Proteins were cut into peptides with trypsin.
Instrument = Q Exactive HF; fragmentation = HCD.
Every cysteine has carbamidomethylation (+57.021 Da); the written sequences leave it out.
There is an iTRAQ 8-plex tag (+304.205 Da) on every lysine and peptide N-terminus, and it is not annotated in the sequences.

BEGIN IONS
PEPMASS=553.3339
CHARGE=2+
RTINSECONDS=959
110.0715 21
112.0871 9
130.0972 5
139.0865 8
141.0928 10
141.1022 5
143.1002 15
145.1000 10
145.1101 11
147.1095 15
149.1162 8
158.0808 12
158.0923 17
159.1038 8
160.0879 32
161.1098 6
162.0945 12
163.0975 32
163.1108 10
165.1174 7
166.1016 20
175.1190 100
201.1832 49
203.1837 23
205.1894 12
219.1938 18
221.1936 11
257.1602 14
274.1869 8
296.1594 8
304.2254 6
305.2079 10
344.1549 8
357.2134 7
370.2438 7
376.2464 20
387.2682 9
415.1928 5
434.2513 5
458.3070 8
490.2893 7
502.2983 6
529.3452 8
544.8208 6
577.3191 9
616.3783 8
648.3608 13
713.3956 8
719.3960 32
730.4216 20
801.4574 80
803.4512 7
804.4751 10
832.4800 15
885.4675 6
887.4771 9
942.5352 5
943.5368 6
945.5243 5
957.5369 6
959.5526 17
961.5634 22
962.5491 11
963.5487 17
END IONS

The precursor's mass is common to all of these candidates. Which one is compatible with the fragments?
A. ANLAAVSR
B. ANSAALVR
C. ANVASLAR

B
A count of matched b and y ions gives 5 for A, 13 for B and 5 for C.

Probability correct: 0.99
Identified fragments:
175.1190: y1
719.3960: b5
376.2464: b1
730.4216: y7
158.0923: y1-NH3
832.4800: b6
257.1602: y2-NH3
648.3608: b4
387.2682: y3
577.3191: b3
112.0871: imm R-NH3
458.3070: y4
274.1869: y2
713.3956: y7-NH3
344.1549: int NSAA
616.3783: y6
529.3452: y5
490.2893: b2
370.2438: y3-NH3
544.8208: prec-NH3^2